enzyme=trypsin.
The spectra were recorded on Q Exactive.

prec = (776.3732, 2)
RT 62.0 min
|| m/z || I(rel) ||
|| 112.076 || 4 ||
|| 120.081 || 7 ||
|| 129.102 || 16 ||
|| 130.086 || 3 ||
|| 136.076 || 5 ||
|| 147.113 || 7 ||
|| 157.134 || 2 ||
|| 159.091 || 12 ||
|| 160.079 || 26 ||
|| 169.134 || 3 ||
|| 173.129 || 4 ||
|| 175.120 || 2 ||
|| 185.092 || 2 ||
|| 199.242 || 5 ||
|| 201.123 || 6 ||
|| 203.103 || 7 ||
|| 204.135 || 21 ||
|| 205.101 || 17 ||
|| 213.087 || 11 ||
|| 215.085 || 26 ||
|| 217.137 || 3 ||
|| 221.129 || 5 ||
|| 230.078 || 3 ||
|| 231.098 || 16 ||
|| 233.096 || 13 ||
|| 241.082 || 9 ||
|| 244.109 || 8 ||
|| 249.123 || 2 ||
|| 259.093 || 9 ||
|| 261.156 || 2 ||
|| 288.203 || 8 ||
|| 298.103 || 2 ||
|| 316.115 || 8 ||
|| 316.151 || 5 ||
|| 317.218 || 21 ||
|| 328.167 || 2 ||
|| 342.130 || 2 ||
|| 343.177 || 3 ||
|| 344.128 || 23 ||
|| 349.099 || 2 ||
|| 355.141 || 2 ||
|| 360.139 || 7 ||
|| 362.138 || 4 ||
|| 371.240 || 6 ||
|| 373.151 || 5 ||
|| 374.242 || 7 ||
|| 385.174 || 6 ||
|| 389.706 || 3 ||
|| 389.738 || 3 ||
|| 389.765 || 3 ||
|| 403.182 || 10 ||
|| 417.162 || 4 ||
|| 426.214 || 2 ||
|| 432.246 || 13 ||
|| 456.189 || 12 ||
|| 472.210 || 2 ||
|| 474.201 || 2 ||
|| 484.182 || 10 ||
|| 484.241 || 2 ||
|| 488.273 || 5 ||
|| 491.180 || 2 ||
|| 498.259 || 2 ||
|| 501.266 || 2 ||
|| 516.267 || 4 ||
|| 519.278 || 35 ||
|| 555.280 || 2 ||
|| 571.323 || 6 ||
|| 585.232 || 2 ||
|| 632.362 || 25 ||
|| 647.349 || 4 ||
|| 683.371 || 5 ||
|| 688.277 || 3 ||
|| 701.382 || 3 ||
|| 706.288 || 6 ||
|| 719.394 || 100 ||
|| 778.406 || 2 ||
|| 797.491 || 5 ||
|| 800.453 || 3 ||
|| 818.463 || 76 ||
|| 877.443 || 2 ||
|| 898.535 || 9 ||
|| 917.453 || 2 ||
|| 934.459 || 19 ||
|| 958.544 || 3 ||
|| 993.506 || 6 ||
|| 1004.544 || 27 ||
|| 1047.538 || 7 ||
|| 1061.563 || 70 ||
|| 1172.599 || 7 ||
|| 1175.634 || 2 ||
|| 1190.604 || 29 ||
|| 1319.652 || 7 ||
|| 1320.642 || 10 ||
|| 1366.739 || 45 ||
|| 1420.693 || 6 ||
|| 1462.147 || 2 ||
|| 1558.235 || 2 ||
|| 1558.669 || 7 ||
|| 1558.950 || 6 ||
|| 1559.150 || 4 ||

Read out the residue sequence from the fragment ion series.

Since the precursor at m/z 776.3732 has charge 2+, its neutral mass is 1550.732 Da.

Beginning at water plus a proton (19.018), read the y ions from the C-terminus:
y1 147.113: +128.095 = K
y2 204.135: +57.022 = G
y3 317.218: +113.083 = L/I
y4 432.246: +115.028 = D
y5 519.278: +87.032 = S
y6 632.362: +113.084 = L/I
y7 719.394: +87.032 = S
y8 818.463: +99.069 = V
y9 1004.544: +186.081 = W
y10 1061.563: +57.019 = G
y11 1190.604: +129.041 = E
y12 1319.652: +129.048 = E
y13 1420.693: +101.041 = T
Difference between MH+ and the last y ion: 131.05 = M

b series (read from the N-terminus; start 1.007, a proton):
b2 233.096: +232.089 = maybe M + T; order not shown
b3 362.138: +129.042 = E
b4 491.180: +129.042 = E

The peptide in the match is MTEEGWVSLSDLGK, at 1550.729 Da by calculation. The mass differences alone cannot distinguish L from I.

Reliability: 99%
Peak labels: 129.102: y1-H2O, 130.086: y1-NH3, 147.113: y1, 159.091: W immonium, 173.129: int(SL-CO), 201.123: int(SL), 203.103: int(TE-CO), 204.135: y2, 205.101: a2, 213.087: int(TE-H2O), 215.085: b2-H2O, 231.098: int(TE), 233.096: b2, 241.082: int(EE-H2O), 244.109: int(GW), 259.093: int(EE), 298.103: int(EEG-H2O), 316.115: int(EEG), 316.151: int(LSD), 317.218: y3, 342.130: int(TEE-H2O), 343.177: int(GWV), 344.128: b3-H2O, 355.141: int(EGW-H2O), 360.139: int(TEE), 362.138: b3, 373.151: int(EGW), 403.182: int(SLSD), 417.162: int(TEEG), 432.246: y4, 491.180: b4, 501.266: y5-H2O, 519.278: y5, 632.362: y6, 701.382: y7-H2O, 719.394: y7, 800.453: y8-H2O, 818.463: y8, 1004.544: y9, 1061.563: y10, 1172.599: y11-H2O, 1190.604: y11, 1319.652: y12, 1420.693: y13